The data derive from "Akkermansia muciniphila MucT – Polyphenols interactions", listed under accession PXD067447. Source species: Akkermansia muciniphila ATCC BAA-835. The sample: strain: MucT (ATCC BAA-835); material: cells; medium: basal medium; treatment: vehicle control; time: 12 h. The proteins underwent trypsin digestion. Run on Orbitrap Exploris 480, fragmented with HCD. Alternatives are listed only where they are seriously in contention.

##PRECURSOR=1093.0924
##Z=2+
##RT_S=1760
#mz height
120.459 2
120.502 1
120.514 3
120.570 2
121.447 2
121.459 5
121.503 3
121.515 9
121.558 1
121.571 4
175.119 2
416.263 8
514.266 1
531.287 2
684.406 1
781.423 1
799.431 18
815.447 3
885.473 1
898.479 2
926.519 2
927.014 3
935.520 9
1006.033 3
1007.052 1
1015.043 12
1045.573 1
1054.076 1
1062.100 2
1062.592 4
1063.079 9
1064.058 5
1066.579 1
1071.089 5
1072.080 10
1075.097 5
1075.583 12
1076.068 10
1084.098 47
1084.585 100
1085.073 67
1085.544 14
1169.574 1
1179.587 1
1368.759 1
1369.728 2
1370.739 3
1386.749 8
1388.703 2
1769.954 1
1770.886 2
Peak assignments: {"175.119": "y1", "416.263": "y3", "531.287": "y4", "815.447": "y6", "1386.749": "y11", "935.520": "y15^2+", "684.406": "b6", "799.431": "b7", "1045.573": "b9", "1370.739": "b12", "885.473": "b15^2+", "1006.033": "b17^2+", "514.266": "y4-NH3", "1369.728": "y11-NH3", "926.519": "y15-H2O^2+", "927.014": "y15-NH3^2+", "781.423": "b7-H2O", "1084.098": "parent-H2O^2+", "1084.585": "parent-NH3^2+"}
Best hit: TVDRVLDVFPVEQRDQIR
Estimated confidence: probable
PTMs: none | Elemental formula: C95H157N29O30 | Error: +2.3 ppm | Intensity explained: 52% | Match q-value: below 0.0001 | Organism: Akkermansia muciniphila | Order not fixed by the main ion series: T1-D3, R4-L6, V8-F9, P10-E12, Q13-R14, Q16-I17